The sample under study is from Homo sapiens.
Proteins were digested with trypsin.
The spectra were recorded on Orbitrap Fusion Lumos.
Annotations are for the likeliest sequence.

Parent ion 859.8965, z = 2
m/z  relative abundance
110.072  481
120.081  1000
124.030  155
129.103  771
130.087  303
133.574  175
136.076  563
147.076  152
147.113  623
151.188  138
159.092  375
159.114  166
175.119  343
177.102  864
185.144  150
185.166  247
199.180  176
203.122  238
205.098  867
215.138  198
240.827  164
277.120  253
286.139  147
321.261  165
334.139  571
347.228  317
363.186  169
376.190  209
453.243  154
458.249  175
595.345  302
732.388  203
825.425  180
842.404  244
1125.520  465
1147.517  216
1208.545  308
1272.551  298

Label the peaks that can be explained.
147.11 [y1 +K]; 347.23 [y3 +SI]; 595.35 [y5 +FT]; 1125.52 [y9]; 1272.55 [y10 +M[Oxidation]]; 205.10 [b2 +GF]; 334.14 [b3 +E]; 129.10 [y1-H2O]; 130.09 [y1-NH3]; 177.10 [a2]; 277.12 [FE internal]; 110.07 [H immonium]; 120.08 [F immonium]; 136.08 [Y immonium]

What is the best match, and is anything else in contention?
GFELM[Oxidation]DDYHFTSIK
Conf.: 99%
Alternatives: -

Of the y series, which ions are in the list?
y1, y3, y5, y9 and y10.

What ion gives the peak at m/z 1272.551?
At m/z 1272.551: y10, corresponding to the last 10 residues (MDDYHFTSIK), charge 1+.

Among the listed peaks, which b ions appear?
b2 and b3.

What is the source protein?
Myeloid cell nuclear differentiation antigen (MNDA, P41218), residues 13 to 26.